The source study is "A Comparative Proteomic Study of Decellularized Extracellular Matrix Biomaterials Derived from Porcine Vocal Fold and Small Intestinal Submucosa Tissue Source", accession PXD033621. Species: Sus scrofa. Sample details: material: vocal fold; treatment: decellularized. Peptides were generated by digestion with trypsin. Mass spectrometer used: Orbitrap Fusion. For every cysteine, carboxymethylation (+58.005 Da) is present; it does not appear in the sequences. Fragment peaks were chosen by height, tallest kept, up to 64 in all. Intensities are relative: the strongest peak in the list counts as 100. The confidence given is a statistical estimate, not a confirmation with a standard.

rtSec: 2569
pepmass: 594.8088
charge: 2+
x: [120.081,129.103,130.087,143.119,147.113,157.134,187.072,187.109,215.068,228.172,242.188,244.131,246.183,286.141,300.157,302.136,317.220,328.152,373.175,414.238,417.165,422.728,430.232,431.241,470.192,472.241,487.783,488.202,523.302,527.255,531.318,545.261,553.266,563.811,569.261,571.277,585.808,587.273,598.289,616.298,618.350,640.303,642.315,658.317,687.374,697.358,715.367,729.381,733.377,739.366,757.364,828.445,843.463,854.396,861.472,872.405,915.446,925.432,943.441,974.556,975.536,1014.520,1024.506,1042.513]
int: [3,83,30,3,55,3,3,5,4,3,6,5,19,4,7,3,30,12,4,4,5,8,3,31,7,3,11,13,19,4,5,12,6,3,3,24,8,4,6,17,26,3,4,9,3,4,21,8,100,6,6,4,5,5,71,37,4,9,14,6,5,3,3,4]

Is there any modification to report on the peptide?
Yep: formylation on the N-terminus.

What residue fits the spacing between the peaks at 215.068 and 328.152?
Peak-to-peak difference 113.084; matches leucine or isoleucine (L/I), residue mass 113.084.

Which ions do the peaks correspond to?
y1 +K (147.113), y2 +V (246.183), y3 +A (317.220), y5 +VD (531.318), y6 +S (618.350), y7 +D (733.377), y8 +K (861.472), y8 2+ (431.241), y9 +L (974.556), y9 2+ (487.783), y10 2+ +A (523.302), b2 +[+27.9949]-DA (215.068), b3 +L (328.152), b5 +KD (571.277), b5 2+ (286.141), b8 +SVD (872.405), b9 +A (943.441), b10 +V (1042.513), y1-H2O (129.103), y1-NH3 (130.087), y2-H2O (228.172), y4-H2O (414.238), y7-H2O (715.367), y8-H2O (843.463), y8-NH3 2+ (422.728), b5-H2O (553.266), b6-H2O (640.303), b7-H2O (739.366), b8-H2O (854.396), b9-H2O (925.432), b10-H2O (1024.506), a2 (187.072), a3 (300.157), a9 (915.446), a10 (1014.520), prec-H2O 2+ (585.808), int SV (187.109), int LK (242.188), int KD (244.131), int DSV (302.136), int SVDA (373.175), int DSVD (417.165), int KDSV (430.232)

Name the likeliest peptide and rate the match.
[+27.9949]-DALKDSVDAVK (prob. 90%)

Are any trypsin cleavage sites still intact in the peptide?
Total missed: 1 (after K4).